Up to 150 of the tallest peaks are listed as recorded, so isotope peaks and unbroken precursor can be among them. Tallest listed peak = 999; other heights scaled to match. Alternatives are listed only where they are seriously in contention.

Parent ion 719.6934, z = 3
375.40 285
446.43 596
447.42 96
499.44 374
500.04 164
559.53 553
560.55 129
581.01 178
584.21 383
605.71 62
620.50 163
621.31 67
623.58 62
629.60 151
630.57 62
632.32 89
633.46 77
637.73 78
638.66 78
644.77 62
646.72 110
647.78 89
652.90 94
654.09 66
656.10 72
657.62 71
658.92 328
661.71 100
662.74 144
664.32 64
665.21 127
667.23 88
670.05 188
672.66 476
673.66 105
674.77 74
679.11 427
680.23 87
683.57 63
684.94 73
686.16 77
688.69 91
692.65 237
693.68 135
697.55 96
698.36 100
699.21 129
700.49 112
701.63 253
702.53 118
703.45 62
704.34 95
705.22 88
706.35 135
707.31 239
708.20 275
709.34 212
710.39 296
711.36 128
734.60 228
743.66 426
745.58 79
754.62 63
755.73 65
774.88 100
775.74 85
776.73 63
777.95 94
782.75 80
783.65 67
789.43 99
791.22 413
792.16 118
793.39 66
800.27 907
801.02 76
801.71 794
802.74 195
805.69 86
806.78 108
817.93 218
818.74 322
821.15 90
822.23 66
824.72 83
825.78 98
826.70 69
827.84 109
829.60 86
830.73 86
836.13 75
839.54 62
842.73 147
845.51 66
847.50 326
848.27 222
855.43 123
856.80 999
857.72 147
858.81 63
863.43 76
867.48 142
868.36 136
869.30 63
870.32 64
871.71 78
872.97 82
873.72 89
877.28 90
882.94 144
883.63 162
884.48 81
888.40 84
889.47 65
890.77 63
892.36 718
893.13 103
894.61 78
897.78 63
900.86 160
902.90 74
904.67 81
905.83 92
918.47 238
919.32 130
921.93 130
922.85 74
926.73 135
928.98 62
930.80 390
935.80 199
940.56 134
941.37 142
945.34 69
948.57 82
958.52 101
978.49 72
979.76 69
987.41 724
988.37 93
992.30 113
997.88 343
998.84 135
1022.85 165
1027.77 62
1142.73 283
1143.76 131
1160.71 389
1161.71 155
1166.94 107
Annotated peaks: 375.40 [y3 +SLR], 446.43 [y4 +A], 559.53 [y5 +L], 672.66 [y6 +L], 801.71 [y7 +E], 997.88 [y9 +PV], 499.44 [y9^2], 665.21 [y12^2 +ESD], 827.84 [y15^2 +HMG], 877.28 [y16^2 +V], 941.37 [y17^2 +Q], 829.60 [b7], 958.52 [b8 +E], 1160.71 [b10 +SD], 581.01 [b10^2], 629.60 [b11^2 +P], 679.11 [b12^2 +V], 743.66 [b13^2 +E], 800.27 [b14^2 +L], 856.80 [b15^2 +L], 892.36 [b16^2 +A], 935.80 [b17^2 +S], 992.30 [b18^2 +L], 940.56 [b8-H2O], 791.22 [b14-H2O^2], 447.42 [y4 isotope], 560.55 [y5 isotope], 673.66 [y6 isotope], 802.74 [y7 isotope], 998.84 [y9 isotope], 1161.71 [b10 isotope]
Peptide call: EFQVHMGESDPVELLASLR 99%
PTMs: none
Theoretical neutral mass: 2156.0572 Da
Error: +0.5 ppm
Bond coverage: 14 of 18
From protein: hydroxyacylglutathione hydrolase (SELMODRAFT_149526, D8RSK7)
Position in protein: 231-249
Taxon: Selaginella moellendorffii
Residues the ladder does not order: E1-F2, H5-G7, S9-D10

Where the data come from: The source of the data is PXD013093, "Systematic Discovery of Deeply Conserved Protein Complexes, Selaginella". Material from Selaginella moellendorffii was analysed. The sample: run type: fraction series; material: green tissue; extract: native protein extract, size exclusion chromatography; fraction: SEC fraction 26. For digestion, trypsin was used. Data acquired on Orbitrap Fusion Lumos. Fragment m/z values are accurate only to about 0.5.